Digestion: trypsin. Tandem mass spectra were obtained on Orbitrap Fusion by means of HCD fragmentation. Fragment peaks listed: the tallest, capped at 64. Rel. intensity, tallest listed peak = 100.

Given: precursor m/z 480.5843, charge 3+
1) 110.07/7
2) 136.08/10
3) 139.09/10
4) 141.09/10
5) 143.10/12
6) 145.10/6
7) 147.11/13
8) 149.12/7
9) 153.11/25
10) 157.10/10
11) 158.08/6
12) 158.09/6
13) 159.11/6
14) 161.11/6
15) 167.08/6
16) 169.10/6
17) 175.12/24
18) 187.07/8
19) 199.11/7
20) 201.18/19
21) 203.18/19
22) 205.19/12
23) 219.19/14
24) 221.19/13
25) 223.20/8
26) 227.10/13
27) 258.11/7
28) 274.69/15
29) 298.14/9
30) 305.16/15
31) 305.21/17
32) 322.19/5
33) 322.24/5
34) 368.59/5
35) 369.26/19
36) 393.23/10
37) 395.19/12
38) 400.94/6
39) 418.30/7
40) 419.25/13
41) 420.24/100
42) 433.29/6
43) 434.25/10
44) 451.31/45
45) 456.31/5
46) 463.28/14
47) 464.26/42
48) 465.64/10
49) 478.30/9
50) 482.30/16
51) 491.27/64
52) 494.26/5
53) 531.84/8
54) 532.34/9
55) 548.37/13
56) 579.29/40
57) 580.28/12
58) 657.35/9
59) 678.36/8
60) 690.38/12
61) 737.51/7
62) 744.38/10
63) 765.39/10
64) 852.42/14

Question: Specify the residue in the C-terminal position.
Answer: Residue: arginine (R).

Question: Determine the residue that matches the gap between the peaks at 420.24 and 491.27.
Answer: The interval measures 71.03 and matches alanine (A), residue mass 71.04.

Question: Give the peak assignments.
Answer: 175.12 -> y1; 322.19 -> y2; 393.23 -> y3; 464.26 -> y4; 579.29 -> y5; 678.36 -> y6; 765.39 -> y7; 852.42 -> y8; 420.24 -> b1; 491.27 -> b2; 158.09 -> y1-NH3; 305.16 -> y2-NH3; 657.35 -> b4-H2O; 744.38 -> b5-H2O; 463.28 -> a2; 169.10 -> int(AP); 187.07 -> int(DA); 258.11 -> int(DAA)

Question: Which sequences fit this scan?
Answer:
1) (itraq8)-DAPSSVDAAFR | 99%

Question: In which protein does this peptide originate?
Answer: Hemopexin (HPX, A0A8D2AD74), residues 94 to 104.

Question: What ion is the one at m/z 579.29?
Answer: m/z 579.29: y5, the last 5 residues (DAAFR), charge 1+.